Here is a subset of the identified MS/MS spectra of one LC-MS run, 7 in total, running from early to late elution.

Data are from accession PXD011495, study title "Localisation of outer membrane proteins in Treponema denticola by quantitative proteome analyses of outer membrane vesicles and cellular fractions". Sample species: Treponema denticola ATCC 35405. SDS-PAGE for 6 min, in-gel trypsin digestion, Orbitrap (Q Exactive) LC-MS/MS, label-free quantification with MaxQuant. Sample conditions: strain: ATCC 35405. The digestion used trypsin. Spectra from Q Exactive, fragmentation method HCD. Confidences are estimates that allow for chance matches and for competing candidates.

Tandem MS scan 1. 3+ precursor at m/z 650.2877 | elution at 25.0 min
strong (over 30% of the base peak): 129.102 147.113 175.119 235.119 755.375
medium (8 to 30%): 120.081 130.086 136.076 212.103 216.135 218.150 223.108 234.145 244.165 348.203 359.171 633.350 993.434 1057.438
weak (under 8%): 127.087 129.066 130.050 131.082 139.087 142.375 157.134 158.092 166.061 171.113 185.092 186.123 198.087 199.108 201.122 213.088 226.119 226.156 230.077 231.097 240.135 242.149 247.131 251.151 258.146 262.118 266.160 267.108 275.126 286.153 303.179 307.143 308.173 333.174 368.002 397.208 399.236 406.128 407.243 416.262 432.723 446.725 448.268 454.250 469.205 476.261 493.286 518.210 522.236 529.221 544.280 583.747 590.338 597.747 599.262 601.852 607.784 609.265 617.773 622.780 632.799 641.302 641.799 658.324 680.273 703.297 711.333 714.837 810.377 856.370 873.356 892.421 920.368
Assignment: KEM[Oxidation]EEAGEHHPNFYSK
How sure: very high, 99%
PTMs: oxidation on M3
Intensity explained: 51%
Observed mass: 1947.841 Da
Assignments: 147.11 y1 +K | 234.15 y2 +S | 397.21 y3 +Y | 199.11 y3++ | 544.28 y4 +F | 658.32 y5 +N | 755.38 y6 +P | 892.42 y7 +H | 446.73 y7++ | 258.15 b2 +KE | 920.37 b8 | 1057.44 b9 +H | 529.22 b9++ | 597.75 b10++ +H | 703.30 b12++ +PN | 129.10 y1-H2O | 130.09 y1-NH3 | 216.14 y2-H2O | 641.30 y5-NH3 | 240.14 b2-H2O | 856.37 b8-CH4SO | 993.43 b9-CH4SO | 359.17 internal PNF | 406.13 internal EM[Oxidation]E | 522.24 internal PNFY | 609.27 internal PNFYS | 120.08 immonium F | 136.08 immonium Y

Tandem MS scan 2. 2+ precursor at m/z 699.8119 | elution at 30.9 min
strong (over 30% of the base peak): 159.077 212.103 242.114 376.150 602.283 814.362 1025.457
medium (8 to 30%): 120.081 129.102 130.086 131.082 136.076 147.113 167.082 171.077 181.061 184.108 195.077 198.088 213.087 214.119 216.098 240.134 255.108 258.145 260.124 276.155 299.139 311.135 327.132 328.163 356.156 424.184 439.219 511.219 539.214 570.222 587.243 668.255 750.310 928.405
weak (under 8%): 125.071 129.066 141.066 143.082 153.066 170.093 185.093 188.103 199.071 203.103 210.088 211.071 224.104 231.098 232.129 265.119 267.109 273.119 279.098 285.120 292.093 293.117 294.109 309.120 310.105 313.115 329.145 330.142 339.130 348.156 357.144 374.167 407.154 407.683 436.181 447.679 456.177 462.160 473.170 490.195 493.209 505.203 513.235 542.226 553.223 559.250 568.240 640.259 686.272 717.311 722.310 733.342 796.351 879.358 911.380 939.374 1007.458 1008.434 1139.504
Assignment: TGTNPNPDYYEK
How sure: very high, 99%
PTMs: none
Intensity explained: 71%
Observed mass: 1397.609 Da
Assignments: 147.11 y1 +K | 276.16 y2 +E | 439.22 y3 +Y | 602.28 y4 +Y | 717.31 y5 +D | 814.36 y6 +P | 407.68 y6++ | 928.41 y7 +N | 1025.46 y8 +P | 513.24 y8++ | 1139.50 y9 +N | 159.08 b2 +TG | 260.12 b3 +T | 374.17 b4 +N | 129.10 y1-H2O | 130.09 y1-NH3 | 258.15 y2-H2O | 796.35 y6-H2O | 911.38 y7-NH3 | 1008.43 y8-NH3 | 141.07 b2-H2O | 242.11 b3-H2O | 356.16 b4-H2O | 357.14 b4-NH3 | 568.24 b6-NH3 | 131.08 a2 | 232.13 a3 | 184.11 internal NP-CO | 185.09 internal PD-CO | 188.10 internal TN-CO | 198.09 internal TN-H2O | 212.10 internal NP | 213.09 internal PD | 216.10 internal TN | 255.11 internal GTN-H2O | 273.12 internal GTN | 279.10 internal DY | 299.14 internal YY-CO | 327.13 internal YY | 376.15 internal PDY | 424.18 internal PNPD | 456.18 internal YYE | 490.20 internal NPDY | 539.21 internal PDYY | 587.24 internal PNPDY | 668.26 internal PDYYE | 750.31 internal PNPDYY | 136.08 immonium Y

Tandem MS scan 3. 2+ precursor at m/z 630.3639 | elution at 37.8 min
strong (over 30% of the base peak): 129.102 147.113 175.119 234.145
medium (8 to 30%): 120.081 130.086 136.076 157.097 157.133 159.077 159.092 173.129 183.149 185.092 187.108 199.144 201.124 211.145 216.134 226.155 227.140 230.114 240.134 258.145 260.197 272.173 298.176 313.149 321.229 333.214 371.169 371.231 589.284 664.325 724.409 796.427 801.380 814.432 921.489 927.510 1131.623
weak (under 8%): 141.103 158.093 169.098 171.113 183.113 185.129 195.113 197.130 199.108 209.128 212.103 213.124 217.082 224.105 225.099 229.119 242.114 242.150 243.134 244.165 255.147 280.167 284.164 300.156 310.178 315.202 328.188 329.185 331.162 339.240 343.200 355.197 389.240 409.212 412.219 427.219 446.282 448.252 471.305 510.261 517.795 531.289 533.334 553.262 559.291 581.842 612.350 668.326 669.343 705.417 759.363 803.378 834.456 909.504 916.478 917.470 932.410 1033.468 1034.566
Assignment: KPLSETASLVSK
How sure: very high, 99%
PTMs: none
Intensity explained: 40%
Observed mass: 1258.713 Da
Assignments: 147.11 y1 +K | 234.15 y2 +S | 333.21 y3 +V | 533.33 y5 +SL | 705.42 y7 +TA | 834.46 y8 +E | 921.49 y9 +S | 1034.57 y10 +L | 517.80 y10++ | 1131.62 y11 +P | 226.16 b2 +KP | 339.24 b3 +L | 814.43 b8 | 927.51 b9 +L | 129.10 y1-H2O | 130.09 y1-NH3 | 216.13 y2-H2O | 315.20 y3-H2O | 409.21 y8-NH3++ | 209.13 b2-NH3 | 321.23 b3-H2O | 355.20 b7-H2O++ | 796.43 b8-H2O | 909.50 b9-H2O | 280.17 internal PLS-H2O | 298.18 internal PLS | 371.23 internal ASLV | 427.22 internal PLSE

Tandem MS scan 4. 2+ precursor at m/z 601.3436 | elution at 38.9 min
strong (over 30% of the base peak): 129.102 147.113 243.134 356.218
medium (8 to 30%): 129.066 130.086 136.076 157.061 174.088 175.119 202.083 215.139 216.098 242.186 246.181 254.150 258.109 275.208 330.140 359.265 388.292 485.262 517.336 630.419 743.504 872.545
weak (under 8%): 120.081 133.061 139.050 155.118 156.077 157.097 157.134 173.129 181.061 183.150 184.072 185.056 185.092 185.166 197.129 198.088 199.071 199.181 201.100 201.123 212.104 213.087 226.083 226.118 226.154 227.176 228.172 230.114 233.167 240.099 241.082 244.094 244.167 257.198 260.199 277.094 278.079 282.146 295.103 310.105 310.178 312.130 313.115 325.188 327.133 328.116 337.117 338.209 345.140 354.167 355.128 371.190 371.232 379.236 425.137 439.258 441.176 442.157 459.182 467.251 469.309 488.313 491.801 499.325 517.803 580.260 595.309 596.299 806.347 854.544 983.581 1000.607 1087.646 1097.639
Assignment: NSQEILELKK
How sure: very high, 99%
PTMs: none
Intensity explained: 52%
Observed mass: 1200.673 Da
Assignments: 147.11 y1 +K | 275.21 y2 +K | 388.29 y3 +L | 517.34 y4 +E | 630.42 y5 +L | 743.50 y6 +I | 872.55 y7 +E | 1000.61 y8 +Q | 1087.65 y9 +S | 202.08 b2 +NS | 330.14 b3 +Q | 459.18 b4 +E | 129.10 y1-H2O | 130.09 y1-NH3 | 257.20 y2-H2O | 499.33 y4-H2O | 983.58 y8-NH3 | 491.80 y8-H2O++ | 184.07 b2-H2O | 185.06 b2-NH3 | 312.13 b3-H2O | 313.12 b3-NH3 | 441.18 b4-H2O | 442.16 b4-NH3 | 174.09 a2 | 327.13 internal SQE-H2O | 338.21 internal EIL-H2O | 345.14 internal SQE | 356.22 internal EIL | 371.19 internal QEI | 371.23 internal ELK | 485.26 internal EILE

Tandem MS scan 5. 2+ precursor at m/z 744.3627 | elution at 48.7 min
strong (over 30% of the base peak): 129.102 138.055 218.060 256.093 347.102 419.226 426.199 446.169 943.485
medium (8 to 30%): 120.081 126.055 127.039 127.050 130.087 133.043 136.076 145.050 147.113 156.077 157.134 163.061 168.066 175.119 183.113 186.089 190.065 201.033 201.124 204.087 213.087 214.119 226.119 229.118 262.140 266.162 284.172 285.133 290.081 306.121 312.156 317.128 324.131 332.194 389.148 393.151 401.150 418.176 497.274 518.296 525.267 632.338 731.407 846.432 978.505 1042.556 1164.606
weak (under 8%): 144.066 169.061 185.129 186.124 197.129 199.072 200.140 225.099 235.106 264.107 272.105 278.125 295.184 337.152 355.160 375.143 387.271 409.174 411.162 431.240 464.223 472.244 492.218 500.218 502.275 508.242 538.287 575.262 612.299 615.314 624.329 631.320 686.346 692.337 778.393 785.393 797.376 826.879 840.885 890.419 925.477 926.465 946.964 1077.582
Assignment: EGHSVTVFEAFHK
How sure: high, 90%
PTMs: none
Intensity explained: 17%
Observed mass: 1486.711 Da
Assignments: 147.11 y1 +K | 284.17 y2 +H | 431.24 y3 +F | 502.28 y4 +A | 631.32 y5 +E | 778.39 y6 +F | 978.51 y8 +TV | 1077.58 y9 +V | 1164.61 y10 +S | 324.13 b3 +EGH | 411.16 b4 +S | 129.10 y1-H2O | 130.09 y1-NH3 | 266.16 y2-H2O | 169.06 b2-H2O | 306.12 b3-H2O | 393.15 b4-H2O | 492.22 b5-H2O | 692.34 b7-H2O | 120.08 immonium F

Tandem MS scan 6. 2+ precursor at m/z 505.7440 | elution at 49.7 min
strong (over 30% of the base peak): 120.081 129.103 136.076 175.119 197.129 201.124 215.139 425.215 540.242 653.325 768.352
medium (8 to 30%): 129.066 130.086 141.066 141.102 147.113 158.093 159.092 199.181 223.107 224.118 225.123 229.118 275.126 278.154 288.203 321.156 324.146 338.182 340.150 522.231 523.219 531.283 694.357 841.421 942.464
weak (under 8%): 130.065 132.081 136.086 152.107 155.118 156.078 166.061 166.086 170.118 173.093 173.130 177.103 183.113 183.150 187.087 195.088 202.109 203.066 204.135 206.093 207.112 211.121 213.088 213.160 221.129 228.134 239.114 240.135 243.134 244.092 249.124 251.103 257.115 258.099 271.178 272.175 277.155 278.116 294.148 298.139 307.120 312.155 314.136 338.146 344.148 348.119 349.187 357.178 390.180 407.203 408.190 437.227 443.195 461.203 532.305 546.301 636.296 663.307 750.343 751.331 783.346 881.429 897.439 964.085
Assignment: ELDIDSYR
How sure: very high, 99%
PTMs: none
Intensity explained: 57%
Observed mass: 1009.473 Da
Assignments: 175.12 y1 +R | 338.18 y2 +Y | 425.22 y3 +S | 540.24 y4 +D | 653.33 y5 +I | 768.35 y6 +D | 881.43 y7 +L | 243.13 b2 +EL | 158.09 y1-NH3 | 321.16 y2-NH3 | 407.20 y3-H2O | 408.19 y3-NH3 | 522.23 y4-H2O | 523.22 y4-NH3 | 636.30 y5-NH3 | 750.34 y6-H2O | 751.33 y6-NH3 | 225.12 b2-H2O | 340.15 b3-H2O | 215.14 a2 | 201.12 internal LD-CO | 203.07 internal DS | 223.11 internal SY-CO | 229.12 internal LD | 251.10 internal SY | 344.15 internal DID | 136.08 immonium Y

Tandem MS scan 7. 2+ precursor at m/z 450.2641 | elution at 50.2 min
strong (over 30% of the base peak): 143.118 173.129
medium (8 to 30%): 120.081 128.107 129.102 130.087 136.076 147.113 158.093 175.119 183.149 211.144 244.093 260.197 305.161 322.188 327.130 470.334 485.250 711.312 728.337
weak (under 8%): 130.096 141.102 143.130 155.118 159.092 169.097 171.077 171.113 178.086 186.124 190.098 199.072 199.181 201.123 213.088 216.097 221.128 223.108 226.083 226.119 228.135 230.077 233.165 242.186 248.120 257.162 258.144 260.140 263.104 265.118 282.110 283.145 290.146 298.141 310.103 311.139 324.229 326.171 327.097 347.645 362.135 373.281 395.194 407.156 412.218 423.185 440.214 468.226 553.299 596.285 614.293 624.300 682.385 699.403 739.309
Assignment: SINDPLLK
How sure: very high, 98%
PTMs: none
Intensity explained: 37%
Observed mass: 898.514 Da
Assignments: 147.11 y1 +K | 260.20 y2 +L | 373.28 y3 +L | 470.33 y4 +P | 699.40 y6 +ND | 201.12 b2 +SI | 129.10 y1-H2O | 130.09 y1-NH3 | 242.19 y2-H2O | 298.14 b3-NH3 | 173.13 a2 | 324.23 internal PLL | 326.17 internal DPL | 327.13 internal NDP | 440.21 internal INDP